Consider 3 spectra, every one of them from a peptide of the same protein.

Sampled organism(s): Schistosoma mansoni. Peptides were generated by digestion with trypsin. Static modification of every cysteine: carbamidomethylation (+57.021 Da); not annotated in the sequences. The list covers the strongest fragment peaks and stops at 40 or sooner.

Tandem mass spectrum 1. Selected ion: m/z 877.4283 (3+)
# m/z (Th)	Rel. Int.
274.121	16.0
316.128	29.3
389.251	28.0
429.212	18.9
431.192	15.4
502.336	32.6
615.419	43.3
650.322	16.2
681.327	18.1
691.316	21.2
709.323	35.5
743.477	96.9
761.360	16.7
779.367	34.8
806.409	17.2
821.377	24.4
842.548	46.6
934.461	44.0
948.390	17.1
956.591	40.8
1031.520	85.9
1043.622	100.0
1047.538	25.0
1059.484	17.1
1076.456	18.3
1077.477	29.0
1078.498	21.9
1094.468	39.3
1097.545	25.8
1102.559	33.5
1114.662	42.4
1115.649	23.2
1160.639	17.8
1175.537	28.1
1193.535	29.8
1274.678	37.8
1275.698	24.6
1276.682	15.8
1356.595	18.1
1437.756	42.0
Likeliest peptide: ETINNHPCQVYCASNVQIITLR, probability 99%
Interpreted peaks: 1043.622 = y9 | 743.477 = y6 | 842.548 = y7 | 615.419 = y5 | 1114.662 = y10 | 1437.756 = y12 | 956.591 = y8 | 1094.468 = b9 | 1274.678 = y11 | 709.323 = b6 | 502.336 = y4 | 1193.535 = b10 | 1175.537 = b10-H2O | 389.251 = y3 | 691.316 = b6-H2O | 429.212 = internal-SNVQ | 1076.456 = b9-H2O | 681.327 = a6 | 1356.595 = b11 | 948.390 = b8-H2O

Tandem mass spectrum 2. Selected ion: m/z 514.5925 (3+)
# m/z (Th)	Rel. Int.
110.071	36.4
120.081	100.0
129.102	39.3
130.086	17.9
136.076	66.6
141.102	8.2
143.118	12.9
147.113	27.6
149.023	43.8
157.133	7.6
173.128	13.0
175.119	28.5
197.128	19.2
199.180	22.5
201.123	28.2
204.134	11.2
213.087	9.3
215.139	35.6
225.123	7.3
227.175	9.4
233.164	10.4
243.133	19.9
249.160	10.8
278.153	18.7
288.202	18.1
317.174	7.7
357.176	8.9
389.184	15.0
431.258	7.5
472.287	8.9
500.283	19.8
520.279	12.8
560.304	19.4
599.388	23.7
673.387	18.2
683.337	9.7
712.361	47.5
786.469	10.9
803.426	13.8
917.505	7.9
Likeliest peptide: LRETPDFYIEMK, probability 99%
Interpreted peaks: 120.081 = imm(F) | 136.076 = imm(Y) | 712.361 = b6 | 129.102 = y1-H2O | 147.113 = y1 | 500.283 = b4 | 278.153 = y2 | 130.086 = y1-NH3 | 389.184 = y3-H2O | 520.279 = y4 | 683.337 = y5 | 472.287 = a4

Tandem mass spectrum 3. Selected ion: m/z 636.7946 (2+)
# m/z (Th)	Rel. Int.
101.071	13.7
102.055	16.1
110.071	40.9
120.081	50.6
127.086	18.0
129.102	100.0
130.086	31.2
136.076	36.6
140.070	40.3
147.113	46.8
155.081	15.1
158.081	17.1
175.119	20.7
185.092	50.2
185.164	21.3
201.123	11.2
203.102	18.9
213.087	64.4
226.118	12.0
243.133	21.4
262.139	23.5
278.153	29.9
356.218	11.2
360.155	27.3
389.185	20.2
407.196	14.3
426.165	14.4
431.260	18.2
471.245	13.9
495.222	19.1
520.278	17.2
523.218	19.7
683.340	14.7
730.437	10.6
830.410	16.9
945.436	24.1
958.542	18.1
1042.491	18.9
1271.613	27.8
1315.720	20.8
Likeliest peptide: ETPDFYIEMK, probability 99%
Interpreted peaks: 129.102 = y1-H2O | 213.087 = b2-H2O | 120.081 = imm(F) | 147.113 = y1 | 136.076 = imm(Y) | 130.086 = y1-NH3 | 278.153 = y2 | 360.155 = internal-PDF | 945.436 = y7 | 243.133 = internal-IE | 389.185 = y3-H2O | 523.218 = internal-PDFY | 1042.491 = y8 | 203.102 = a2 | 520.278 = y4 | 830.410 = y6 | 102.055 = a1 | 683.340 = y5 | 426.165 = internal-DFY | 407.196 = y3

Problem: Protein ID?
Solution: ANK_REP_REGION domain-containing protein (A0A3Q0KJ74).

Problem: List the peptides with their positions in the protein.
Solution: LRETPDFYIEMK (117-128), ETPDFYIEMK (119-128), ETINNHPCQVYCASNVQIITLR (279-300).

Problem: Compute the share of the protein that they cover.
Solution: Residues covered: 34; residues in the protein: 685; coverage: 5%.